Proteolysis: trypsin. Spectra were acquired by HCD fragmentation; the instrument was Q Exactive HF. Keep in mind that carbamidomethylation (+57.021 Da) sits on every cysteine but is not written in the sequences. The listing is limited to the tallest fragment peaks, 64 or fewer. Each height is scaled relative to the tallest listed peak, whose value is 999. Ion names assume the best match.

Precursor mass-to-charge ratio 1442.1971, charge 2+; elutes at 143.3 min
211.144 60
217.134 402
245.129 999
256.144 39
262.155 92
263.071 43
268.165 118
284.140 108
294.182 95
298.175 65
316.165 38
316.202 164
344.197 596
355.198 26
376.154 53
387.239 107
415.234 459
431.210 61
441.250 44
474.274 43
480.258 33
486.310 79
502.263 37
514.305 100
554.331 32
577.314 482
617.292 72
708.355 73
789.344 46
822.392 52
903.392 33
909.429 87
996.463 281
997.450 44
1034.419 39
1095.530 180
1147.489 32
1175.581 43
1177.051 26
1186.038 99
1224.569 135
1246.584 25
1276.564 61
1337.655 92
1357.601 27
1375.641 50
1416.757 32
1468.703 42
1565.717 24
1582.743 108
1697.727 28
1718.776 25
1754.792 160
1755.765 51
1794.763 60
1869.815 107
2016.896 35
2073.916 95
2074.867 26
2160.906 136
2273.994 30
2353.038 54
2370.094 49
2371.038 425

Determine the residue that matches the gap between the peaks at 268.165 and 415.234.
The spacing comes out at 147.069. That corresponds to phenylalanine (F), residue mass 147.068.

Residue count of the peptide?
The peptide has 26 residues.

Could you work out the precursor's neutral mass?
The neutral mass is 2882.380 Da, from (m/z − 1.00728) × 2.

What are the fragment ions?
{"y2 +FK": 294.18, "y3 +W": 480.26, "y4 +P": 577.31, "y5 +M": 708.36, "y6 +N": 822.39, "y7 +S": 909.43, "y8 +S": 996.46, "y9 +V": 1095.53, "y10 +E": 1224.57, "y11 +L": 1337.66, "y12 +M": 1468.70, "y13 +N": 1582.74, "y15 +GD": 1754.79, "y21": 2370.09, "b3 +AVP": 268.17, "b4 +F": 415.23, "b5 +V": 514.31, "y13-NH3": 1565.72, "a4": 387.24, "a5": 486.31, "internal-PIS": 298.18, "internal-VPF": 344.20, "internal-PISG": 355.20, "internal-PWF": 431.21, "internal-PFVP": 441.25, "internal-PISGF": 502.26, "internal-PFVPI": 554.33}

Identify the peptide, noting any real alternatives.
AVPFVPISGFNGDNMLEVSSNMPWFK
Match confidence: confident
Could also be: none close

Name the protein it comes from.
Elongation factor 1-alpha (eef-1A.1, P53013, Caenorhabditis elegans), residues 187 to 212.

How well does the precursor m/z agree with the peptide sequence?
We calculate m/z 1442.1959, so the error is +0.9 ppm.

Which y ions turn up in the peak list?
y2, y3, y4, y5, y6, y7, y8, y9, y10, y11, y12, y13, y15 and y21.

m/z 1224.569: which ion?
The peak at m/z 1224.569 comes from y10, that is, the last 10 residues (EVSSNMPWFK), charge 1+.